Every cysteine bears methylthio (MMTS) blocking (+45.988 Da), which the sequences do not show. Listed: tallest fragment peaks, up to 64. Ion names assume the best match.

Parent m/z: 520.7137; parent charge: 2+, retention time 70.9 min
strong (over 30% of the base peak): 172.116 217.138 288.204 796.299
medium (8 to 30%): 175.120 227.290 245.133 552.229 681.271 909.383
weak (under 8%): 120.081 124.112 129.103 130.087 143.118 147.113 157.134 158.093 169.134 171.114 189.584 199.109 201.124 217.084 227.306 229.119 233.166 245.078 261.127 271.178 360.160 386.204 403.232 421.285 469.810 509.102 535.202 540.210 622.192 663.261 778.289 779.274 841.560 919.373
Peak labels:
| m/z | ion |
|---|---|
| 175.120 | y_1 |
| 288.204 | y_2 |
| 403.232 | y_3 |
| 552.229 | y_4 |
| 681.271 | y_5 |
| 796.299 | y_6 |
| 909.383 | y_7 |
| 245.133 | b_2 |
| 360.160 | b_3 |
| 158.093 | y_1-NH3 |
| 271.178 | y_2-NH3 |
| 386.204 | y_3-NH3 |
| 535.202 | y_4-NH3 |
| 663.261 | y_5-H2O |
| 778.289 | y_6-H2O |
| 779.274 | y_6-NH3 |
| 217.138 | a_2 |
| 201.124 | int. ID-CO |
| 217.084 | int. DE-CO |
| 229.119 | int. ID |
| 245.078 | int. DE |
| 509.102 | int. DECD |
Proposed peptides:
  MIDECDLR (prob. 99%)
Modifications: only the fixed ones; Chemical formula: C40H69N11O15S3; Precursor error: -0.8 ppm; Backbone bonds with an ion: 7 of 7; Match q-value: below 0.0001; Protein match: Protein SGT1 homolog B (SGT1B, Q9SUT5); Taxon: Arabidopsis thaliana

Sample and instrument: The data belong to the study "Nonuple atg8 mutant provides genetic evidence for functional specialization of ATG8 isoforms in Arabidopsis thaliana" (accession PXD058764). In terms of species, the sample is from Arabidopsis thaliana. The digesting enzyme was trypsin. Peptides were fragmented with HCD and the spectra were recorded on Orbitrap Exploris 480.